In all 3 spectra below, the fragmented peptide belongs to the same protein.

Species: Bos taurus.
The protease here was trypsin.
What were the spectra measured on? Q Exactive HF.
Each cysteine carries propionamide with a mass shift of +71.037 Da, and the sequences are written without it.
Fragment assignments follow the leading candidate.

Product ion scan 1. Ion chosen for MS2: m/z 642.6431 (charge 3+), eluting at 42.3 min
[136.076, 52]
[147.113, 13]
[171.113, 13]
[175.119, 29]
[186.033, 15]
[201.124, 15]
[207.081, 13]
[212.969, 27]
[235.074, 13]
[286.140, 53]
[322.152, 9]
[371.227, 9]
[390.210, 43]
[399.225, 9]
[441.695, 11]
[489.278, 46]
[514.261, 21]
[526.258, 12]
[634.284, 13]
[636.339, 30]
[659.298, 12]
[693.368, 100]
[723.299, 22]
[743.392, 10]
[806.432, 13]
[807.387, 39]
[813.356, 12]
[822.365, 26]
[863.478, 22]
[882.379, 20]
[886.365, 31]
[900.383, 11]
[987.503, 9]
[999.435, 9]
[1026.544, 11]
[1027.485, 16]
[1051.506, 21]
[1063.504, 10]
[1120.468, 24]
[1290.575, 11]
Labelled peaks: y1 (175.119) | y4 (390.210) | y5 (489.278) | y6 (636.339) | y7 (693.368) | y9 (863.478) | y10 (1026.544) | b7 (813.356) | b8 (900.383) | b10 (1120.468) | b12 (1290.575) | b8-H2O (882.379) | b8-H2O++ (441.695) | GL internal (171.113) | imm(Y) (136.076)
Putative peptide: M[Oxidation]VEHTQASYGLGFVASGR
P(correct): 0.99
Other contenders: -

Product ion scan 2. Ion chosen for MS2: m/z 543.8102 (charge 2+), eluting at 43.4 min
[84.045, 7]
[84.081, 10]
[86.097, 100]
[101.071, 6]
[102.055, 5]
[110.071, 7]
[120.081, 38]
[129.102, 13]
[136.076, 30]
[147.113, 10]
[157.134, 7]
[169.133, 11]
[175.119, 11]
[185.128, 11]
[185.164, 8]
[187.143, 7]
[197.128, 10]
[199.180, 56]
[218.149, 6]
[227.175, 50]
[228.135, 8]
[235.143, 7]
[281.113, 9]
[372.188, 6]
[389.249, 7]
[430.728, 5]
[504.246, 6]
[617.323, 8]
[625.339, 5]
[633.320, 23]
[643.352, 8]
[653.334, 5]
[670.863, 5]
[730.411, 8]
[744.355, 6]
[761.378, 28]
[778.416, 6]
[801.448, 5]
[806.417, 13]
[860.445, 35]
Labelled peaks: y1 (175.119) | y3 (389.249) | y5 (633.320) | y6 (761.378) | y7 (860.445) | y7++ (430.728) | b2 (227.175) | y6-NH3 (744.355) | y6-H2O++ (372.188) | a2 (199.180) | VQ internal (228.135) | imm(E-H2O) (84.045) | imm(L/I) (86.097) | imm(Q) (101.071) | imm(E) (102.055)
Putative peptide: LLVQEDLTR
P(correct): 0.99
Other contenders: -

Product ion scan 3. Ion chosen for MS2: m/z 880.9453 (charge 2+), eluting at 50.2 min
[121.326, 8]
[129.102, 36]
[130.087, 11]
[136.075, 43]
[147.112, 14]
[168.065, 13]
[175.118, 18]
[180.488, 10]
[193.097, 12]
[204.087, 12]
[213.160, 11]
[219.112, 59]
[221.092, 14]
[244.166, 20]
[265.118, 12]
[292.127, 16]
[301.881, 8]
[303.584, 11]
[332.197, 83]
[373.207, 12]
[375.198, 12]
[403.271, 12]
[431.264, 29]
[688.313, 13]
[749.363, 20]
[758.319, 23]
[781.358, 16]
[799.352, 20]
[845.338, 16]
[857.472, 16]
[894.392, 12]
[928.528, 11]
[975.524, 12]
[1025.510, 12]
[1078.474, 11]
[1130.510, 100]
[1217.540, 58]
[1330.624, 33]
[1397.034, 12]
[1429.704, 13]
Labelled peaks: y1 (147.112) | y3 (373.207) | y7 (799.352) | y10 (1130.510) | y11 (1217.540) | y12 (1330.624) | y13 (1429.704) | b2 (219.112) | b3 (332.197) | b4 (431.264) | y1-H2O (129.102) | y1-NH3 (130.087) | a4 (403.271) | IV internal (213.160) | imm(Y) (136.075)
Putative peptide: AFIVLSPAYSSHDPEK
P(correct): 0.99
Other contenders: -

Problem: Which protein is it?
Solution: medium-chain acyl-CoA ligase (ACSM5, E1BHV3).

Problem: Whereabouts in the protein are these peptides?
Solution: MVEHTQASYGLGFVASGR (239-256), LLVQEDLTR (326-334), AFIVLSPAYSSHDPEK (516-531).

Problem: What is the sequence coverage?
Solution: 7% of the sequence (43 out of 590 residues).